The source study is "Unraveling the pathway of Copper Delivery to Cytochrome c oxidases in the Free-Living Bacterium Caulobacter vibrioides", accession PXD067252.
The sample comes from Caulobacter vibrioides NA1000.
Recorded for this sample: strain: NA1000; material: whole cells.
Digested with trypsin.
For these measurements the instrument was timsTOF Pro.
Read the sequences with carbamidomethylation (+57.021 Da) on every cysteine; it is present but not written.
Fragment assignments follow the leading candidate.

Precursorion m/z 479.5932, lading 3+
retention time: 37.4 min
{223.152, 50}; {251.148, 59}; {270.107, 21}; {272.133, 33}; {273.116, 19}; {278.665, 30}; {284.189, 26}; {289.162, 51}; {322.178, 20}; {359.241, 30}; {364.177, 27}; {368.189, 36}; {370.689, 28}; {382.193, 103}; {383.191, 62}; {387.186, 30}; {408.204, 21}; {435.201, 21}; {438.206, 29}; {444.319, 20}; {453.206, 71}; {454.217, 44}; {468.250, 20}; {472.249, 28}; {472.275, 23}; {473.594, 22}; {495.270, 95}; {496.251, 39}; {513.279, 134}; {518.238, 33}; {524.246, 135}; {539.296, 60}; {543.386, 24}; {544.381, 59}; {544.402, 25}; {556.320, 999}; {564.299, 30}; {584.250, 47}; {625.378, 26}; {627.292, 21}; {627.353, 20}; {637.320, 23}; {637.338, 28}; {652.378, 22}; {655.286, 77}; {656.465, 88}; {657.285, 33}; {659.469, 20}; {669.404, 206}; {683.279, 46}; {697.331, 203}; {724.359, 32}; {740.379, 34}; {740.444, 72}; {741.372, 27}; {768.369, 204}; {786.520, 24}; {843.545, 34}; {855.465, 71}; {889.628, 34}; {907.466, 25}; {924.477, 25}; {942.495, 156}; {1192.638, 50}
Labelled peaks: y2 289.162; y5 556.320; y5^2 278.665; y6 669.404; y7 740.444; y8 855.465; y9 942.495; y11 1192.638; b3 382.193; b4 495.270; b6 697.331; b7 768.369; y2-NH3 272.133; y4-NH3 468.250; y5-NH3 539.296; y6-NH3 652.378; y9-H2O 924.477; b3-H2O 364.177; b5-H2O 564.299; a7 740.379; precursor-H2O^3 473.594; HI internal 251.148; ISDA internal 387.186; HISD internal 453.206
Matches:
* LMHISDALAT[-18.0106]LNR [85%]
Mods: dehydration on T10 | Formula: C62H105N19O18S | Matched intensity: 64% | Backbone bonds with an ion: 8 of 12 | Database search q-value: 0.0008 | Organism: Caulobacter vibrioides | Observed mass: 1435.758 Da | Order not shown by the fragments: L1-M2, A9-L11, N12-R13